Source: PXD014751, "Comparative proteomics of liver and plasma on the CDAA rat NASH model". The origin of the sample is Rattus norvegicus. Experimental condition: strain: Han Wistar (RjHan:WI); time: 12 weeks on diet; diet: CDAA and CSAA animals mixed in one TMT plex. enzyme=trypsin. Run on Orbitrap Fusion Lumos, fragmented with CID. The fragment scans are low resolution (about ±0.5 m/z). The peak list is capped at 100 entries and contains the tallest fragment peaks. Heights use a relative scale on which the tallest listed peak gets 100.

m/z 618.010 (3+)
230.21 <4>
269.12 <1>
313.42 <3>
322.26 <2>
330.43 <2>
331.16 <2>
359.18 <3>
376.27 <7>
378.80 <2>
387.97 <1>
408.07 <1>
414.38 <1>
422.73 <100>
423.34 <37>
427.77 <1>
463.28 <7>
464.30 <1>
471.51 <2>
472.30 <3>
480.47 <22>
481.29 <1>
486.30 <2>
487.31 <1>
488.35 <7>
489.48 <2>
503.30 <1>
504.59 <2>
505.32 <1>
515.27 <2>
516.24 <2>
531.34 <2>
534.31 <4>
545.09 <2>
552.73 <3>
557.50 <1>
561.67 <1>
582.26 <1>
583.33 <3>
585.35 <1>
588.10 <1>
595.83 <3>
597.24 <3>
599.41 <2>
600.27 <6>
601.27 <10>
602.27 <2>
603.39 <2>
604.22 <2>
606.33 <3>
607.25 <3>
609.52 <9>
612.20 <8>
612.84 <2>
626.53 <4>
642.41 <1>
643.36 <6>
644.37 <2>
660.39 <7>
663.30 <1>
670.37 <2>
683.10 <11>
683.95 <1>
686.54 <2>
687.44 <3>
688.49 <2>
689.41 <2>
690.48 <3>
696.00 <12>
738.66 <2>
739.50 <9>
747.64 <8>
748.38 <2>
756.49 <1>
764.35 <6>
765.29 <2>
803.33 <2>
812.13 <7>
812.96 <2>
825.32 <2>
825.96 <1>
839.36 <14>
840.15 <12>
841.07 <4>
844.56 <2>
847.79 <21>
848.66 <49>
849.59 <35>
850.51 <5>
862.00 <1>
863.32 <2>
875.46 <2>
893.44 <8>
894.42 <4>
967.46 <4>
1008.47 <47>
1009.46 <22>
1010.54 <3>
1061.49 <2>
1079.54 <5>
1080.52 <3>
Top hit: (+229.16)-EELYEDAIQK(+229.16)R [0.99]
PTMs: a TMT 6/10/11-plex tag on the N-terminus and a TMT 6/10/11-plex tag on K10; Molecular formula: C76[13C]8H136N18[15N]2O26; Theoretical neutral mass: 1851.0144 Da; Share of listed intensity explained: 47%; Backbone bonds with an ion: 9 of 10; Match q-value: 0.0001; Protein match: Peroxisomal acyl-coenzyme A oxidase 2 (Acox2, P97562); Measured neutral mass: 1851.008 Da
Annotated peaks:
660.39: y3
422.73: y5²⁺
480.47: y6²⁺
626.53: y8²⁺
683.10: y9²⁺
747.64: y10²⁺
359.18: b1
488.35: b2
601.27: b3
764.35: b4
893.44: b5
1008.47: b6
1079.54: b7
839.36: b10²⁺
643.36: y3-NH3
583.33: b3-H2O
875.46: b5-H2O
1061.49: b7-H2O
489.48: b2 13C
602.27: b3 13C
644.37: y3-NH3 13C
765.29: b4 13C
894.42: b5 13C
1009.46: b6 13C
1080.52: b7 13C